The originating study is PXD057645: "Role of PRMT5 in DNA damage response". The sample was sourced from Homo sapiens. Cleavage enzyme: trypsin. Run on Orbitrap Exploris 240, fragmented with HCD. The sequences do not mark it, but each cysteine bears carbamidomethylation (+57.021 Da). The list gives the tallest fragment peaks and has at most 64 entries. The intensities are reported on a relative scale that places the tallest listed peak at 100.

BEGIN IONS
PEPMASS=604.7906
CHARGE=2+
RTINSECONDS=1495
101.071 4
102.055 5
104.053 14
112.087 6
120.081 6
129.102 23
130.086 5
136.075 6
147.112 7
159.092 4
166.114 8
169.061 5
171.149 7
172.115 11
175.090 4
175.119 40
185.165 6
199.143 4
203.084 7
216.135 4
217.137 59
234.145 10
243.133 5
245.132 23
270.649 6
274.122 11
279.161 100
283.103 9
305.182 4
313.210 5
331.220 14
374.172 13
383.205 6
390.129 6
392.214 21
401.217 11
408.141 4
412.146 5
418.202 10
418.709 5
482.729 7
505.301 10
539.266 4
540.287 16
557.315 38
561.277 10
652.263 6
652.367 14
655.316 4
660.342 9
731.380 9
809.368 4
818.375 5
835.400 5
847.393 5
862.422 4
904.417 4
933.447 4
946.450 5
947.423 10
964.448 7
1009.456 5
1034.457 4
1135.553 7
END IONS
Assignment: MIEYDPERR, probability 0.99
Calculated monoisotopic mass: 1207.5656 Da | Error: +0.9 ppm | Bond coverage: 6 of 8 | Source protein: H/ACA ribonucleoprotein complex subunit DKC1 (DKC1, O60832) | Position in protein: 204-212 | Taxon: Homo sapiens | Observed mass: 1207.567 Da
Fragment assignments: {"279.161": "y4²⁺", "217.137": "a2", "175.119": "y1", "557.315": "y4", "245.132": "b2", "540.287": "y4-NH3", "331.220": "y2", "104.053": "M immonium", "374.172": "b3", "947.423": "y7-NH3", "418.202": "y6²⁺", "964.448": "y7", "482.729": "y7²⁺", "112.087": "R-NH3 immonium", "390.129": "internal EYD-H2O", "383.205": "internal PER", "136.075": "Y immonium", "652.263": "b5", "270.649": "y4-NH3²⁺", "102.055": "E immonium", "818.375": "y6-NH3", "313.210": "y2-H2O", "243.133": "internal IE", "835.400": "y6", "408.141": "internal EYD", "655.316": "y5-NH3", "539.266": "y8²⁺", "1034.457": "b8"}